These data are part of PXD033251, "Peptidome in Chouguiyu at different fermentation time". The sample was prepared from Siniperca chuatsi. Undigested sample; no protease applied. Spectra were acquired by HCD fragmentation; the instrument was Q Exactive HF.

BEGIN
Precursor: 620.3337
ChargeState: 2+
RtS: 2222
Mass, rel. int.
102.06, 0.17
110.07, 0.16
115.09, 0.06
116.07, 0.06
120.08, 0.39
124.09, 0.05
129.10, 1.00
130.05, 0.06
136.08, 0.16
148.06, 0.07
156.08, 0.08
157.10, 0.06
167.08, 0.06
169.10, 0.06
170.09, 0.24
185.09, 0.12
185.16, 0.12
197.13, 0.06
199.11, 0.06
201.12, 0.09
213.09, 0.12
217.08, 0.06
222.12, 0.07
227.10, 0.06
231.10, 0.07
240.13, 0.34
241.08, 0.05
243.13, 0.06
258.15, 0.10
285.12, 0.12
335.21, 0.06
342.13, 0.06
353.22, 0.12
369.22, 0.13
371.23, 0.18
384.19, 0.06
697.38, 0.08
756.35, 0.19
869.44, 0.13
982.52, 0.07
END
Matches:
#1 EKLLGSLDIDH (very strong)
Modifications: none | Monoisotopic mass: 1238.6507 Da | Intensity explained: 30% | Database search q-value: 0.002 | Order not shown by the fragments: E1-K2, G5-D8, I9-D10
Matched peaks: {"102.06": "a1", "110.07": "imm(H)", "156.08": "y1", "240.13": "b2-H2O", "258.15": "b2", "353.22": "b3-H2O", "371.23": "b3", "384.19": "y3", "756.35": "y7", "869.44": "y8", "982.52": "y9"}